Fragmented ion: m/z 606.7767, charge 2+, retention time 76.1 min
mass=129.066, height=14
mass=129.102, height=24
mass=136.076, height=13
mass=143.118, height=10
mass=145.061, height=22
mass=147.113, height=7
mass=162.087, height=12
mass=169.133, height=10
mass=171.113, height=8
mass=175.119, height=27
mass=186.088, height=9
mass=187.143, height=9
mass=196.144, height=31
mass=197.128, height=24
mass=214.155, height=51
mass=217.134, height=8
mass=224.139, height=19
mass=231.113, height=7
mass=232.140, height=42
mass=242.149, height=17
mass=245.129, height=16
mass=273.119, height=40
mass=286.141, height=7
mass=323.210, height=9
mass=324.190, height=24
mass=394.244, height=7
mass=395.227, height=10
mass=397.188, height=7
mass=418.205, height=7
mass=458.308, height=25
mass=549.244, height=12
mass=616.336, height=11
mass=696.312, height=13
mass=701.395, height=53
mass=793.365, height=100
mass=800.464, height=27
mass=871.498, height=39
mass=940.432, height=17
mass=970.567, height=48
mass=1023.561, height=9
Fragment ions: 793.365 = y7; 232.140 = y2; 273.119 = b3; 175.119 = y1; 145.061 = b2; 940.432 = y8; 696.312 = y6; 549.244 = y5; 418.205 = y4; 397.188 = y7++
Match: SGQFPFMAN(+0.98)GR (99%)
Mods: deamidation on N9
Formula: C53H77N15O16S
Precursor error: -0.4 ppm
Explained intensity: 34%
Backbone bonds with an ion: 8 of 10
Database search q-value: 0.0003
Residues the ladder does not order: S1-G2, A8-N9

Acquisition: This sample is of Cupriavidus metallidurans CH34 origin. Sample details: medium: Tris-buffered mineral salt medium with sodium gluconate. Digestion enzyme: trypsin. Instrument used: Orbitrap Exploris 480. Fragmentation used: HCD.